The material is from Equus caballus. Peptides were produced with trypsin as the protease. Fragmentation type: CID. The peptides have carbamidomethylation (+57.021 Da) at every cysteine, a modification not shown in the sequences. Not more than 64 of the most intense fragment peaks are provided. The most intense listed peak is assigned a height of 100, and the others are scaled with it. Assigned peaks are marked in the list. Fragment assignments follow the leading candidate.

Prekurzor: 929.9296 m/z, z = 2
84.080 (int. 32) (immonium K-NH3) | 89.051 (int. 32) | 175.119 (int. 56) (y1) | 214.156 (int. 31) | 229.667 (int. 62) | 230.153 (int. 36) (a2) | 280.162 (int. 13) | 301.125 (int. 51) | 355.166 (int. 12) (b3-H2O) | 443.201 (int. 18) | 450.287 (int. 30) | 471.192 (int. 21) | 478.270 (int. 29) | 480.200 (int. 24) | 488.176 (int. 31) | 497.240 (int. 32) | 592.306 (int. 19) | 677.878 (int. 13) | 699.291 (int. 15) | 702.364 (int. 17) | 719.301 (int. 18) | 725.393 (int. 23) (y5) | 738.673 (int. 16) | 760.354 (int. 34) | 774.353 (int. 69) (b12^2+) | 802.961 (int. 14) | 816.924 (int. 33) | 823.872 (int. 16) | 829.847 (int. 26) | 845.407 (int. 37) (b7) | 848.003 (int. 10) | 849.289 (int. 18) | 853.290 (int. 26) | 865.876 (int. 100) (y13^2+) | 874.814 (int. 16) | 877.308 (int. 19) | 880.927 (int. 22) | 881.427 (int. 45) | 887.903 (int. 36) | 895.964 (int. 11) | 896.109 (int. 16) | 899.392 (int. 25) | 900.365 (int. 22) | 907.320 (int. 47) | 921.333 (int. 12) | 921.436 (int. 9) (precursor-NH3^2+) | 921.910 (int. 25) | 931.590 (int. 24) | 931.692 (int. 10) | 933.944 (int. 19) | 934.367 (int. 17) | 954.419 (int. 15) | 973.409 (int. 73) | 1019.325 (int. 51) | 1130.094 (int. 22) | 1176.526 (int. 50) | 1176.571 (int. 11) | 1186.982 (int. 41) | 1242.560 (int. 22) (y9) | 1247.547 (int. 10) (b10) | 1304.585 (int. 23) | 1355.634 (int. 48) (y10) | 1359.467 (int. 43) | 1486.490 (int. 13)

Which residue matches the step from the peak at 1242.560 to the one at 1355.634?
The difference is 113.074, which corresponds to leucine or isoleucine (L/I), residue mass 113.084.

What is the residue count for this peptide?
14 residues.

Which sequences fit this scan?
1. KEDMILDCELNWHR (99%)

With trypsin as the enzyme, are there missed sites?
Missed cleavage count: 1; located after K1.